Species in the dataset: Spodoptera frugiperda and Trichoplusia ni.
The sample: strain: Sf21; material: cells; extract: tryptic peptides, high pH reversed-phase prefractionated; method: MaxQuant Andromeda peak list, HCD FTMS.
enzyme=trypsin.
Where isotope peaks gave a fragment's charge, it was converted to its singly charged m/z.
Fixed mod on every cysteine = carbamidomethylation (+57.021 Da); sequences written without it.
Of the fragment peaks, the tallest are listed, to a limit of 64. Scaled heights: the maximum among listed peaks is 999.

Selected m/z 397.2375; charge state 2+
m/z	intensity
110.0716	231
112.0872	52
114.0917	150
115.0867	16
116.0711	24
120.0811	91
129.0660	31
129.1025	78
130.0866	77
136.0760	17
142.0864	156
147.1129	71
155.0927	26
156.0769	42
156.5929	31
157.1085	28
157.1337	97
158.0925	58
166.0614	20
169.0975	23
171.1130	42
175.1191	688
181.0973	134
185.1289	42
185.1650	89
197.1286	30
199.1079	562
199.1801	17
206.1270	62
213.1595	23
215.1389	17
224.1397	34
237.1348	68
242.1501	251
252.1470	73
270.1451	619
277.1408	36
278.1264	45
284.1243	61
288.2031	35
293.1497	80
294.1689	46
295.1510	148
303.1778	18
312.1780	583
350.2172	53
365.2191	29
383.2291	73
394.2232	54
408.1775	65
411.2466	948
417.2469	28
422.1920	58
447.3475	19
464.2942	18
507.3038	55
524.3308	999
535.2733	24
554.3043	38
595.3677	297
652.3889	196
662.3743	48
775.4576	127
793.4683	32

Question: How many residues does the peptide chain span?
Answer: The peptide is 7 residues long.

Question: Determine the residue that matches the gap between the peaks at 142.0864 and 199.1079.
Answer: With a residue mass of 57.0215, glycine (G) matches the gap of 57.0215.

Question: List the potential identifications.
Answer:
1. [+27.9949]-LGALVHR, probability 90%

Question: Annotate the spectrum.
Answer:
- H immonium, 110.0716
- R-NH3 immonium, 112.0872
- a1, 114.0917
- internal GA, 129.0660
- b1, 142.0864
- y1-H2O, 157.1085
- internal AL-CO, 157.1337
- y1-NH3, 158.0925
- a2, 171.1130
- y1, 175.1191
- b2-H2O, 181.0973
- internal AL, 185.1289
- internal LV-CO, 185.1650
- b2, 199.1079
- internal LV, 213.1595
- internal VH, 237.1348
- a3, 242.1501
- b3, 270.1451
- y2-H2O, 294.1689
- y2-NH3, 295.1510
- y2, 312.1780
- internal LVH, 350.2172
- b4-H2O, 365.2191
- b4, 383.2291
- y3-NH3, 394.2232
- y3, 411.2466
- y4-NH3, 507.3038
- y4, 524.3308
- y5, 595.3677
- y6, 652.3889
- precursor, 793.4683